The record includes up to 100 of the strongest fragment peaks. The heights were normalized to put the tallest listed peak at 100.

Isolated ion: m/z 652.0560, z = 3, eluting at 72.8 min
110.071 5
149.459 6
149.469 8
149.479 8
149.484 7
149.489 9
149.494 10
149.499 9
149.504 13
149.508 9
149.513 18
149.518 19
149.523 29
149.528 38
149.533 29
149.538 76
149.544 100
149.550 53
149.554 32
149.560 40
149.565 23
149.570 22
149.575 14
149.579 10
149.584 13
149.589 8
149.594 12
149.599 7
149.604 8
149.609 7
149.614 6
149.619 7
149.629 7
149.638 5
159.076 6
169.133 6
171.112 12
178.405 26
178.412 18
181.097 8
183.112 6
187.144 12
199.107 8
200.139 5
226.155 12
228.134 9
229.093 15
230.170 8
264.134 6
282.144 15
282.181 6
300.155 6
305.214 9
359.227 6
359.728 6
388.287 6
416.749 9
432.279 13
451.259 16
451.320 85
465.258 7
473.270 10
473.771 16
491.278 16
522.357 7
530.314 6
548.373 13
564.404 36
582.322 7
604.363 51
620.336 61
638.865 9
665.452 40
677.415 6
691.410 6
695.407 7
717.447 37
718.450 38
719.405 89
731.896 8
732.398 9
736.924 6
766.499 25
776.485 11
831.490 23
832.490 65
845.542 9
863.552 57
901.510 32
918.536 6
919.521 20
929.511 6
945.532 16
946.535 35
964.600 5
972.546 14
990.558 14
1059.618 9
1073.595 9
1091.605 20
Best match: [TMTpro]-WEVLSATPTTIK[TMTpro]
Reliability: 99%
Mods: a TMTpro tag on the N-terminus and a TMTpro tag on K12; Molecular formula: C78[13C]14H150N16[15N]4O25; Mass error: +1.5 ppm; Cleavages seen: 10 of 11; Protein's organism: Homo sapiens
Peak annotations: 451.320: y1 | 564.404: y2 | 665.452: y3 | 766.499: y4 | 863.552: y5 | 432.279: y5++ | 964.600: y6 | 620.336: b2 | 719.405: b3 | 832.490: b4 | 919.521: b5 | 990.558: b6 | 1091.605: b7 | 845.542: y5-H2O | 901.510: b5-H2O | 972.546: b6-H2O | 1073.595: b7-H2O | 691.410: a3 | 282.144: int(TPT-H2O) | 300.155: int(TPT) | 305.214: whole tag

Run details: Species: Homo sapiens. Sample details: strain: HCT116; material: cell lysate; extract: soluble fraction after 48-58 °C heat gradient; multiplexed treatments: water control, O-acetyl-ADP-ribose, ADP-ribose, nicotinamide, NAD, AMP (1 mM each). The proteins had been digested by trypsin. How were the spectra acquired? On Orbitrap Fusion Lumos, using HCD.